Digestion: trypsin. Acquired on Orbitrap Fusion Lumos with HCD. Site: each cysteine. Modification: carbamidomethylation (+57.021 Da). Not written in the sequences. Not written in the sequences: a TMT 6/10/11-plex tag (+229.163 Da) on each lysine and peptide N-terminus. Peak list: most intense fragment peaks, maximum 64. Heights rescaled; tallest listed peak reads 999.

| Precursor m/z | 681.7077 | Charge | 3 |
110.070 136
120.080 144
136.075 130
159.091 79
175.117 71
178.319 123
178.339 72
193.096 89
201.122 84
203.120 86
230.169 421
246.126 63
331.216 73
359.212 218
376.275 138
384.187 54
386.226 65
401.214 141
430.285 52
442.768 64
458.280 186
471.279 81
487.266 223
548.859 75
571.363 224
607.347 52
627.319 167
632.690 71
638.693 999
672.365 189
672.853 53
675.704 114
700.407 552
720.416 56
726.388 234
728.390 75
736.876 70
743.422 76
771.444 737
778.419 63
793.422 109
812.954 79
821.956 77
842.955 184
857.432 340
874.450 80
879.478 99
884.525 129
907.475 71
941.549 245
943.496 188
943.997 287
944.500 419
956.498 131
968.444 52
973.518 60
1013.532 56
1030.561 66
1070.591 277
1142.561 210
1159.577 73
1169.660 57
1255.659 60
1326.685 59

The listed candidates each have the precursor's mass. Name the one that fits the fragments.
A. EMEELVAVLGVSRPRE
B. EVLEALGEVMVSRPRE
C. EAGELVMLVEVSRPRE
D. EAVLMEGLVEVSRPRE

Select B (EVLEALGEVMVSRPRE). Match counts for b and y ions: 5 for A, 19 for B, 6 for C and 5 for D.

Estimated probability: 99%
Peak assignments:
ion	m/z
cleaved tag	230.169
a1	331.216
b1	359.212
y3-NH3	384.187
y3	401.214
a2	430.285
b2	458.280
y8++	487.266
b3	571.363
y5-NH3	627.319
prec-H2O+++	675.704
b4	700.407
y6-NH3	726.388
y13++	736.876
y6	743.422
b5	771.444
y14++	793.422
b13-H2O++	812.954
b13++	821.956
y15++	842.955
y7-NH3	857.432
y7	874.450
b6	884.525
b7	941.549
y8-NH3	956.498
y8	973.518
b8	1070.591
y10-NH3	1142.561
y10	1159.577
b9	1169.660
y12-NH3	1326.685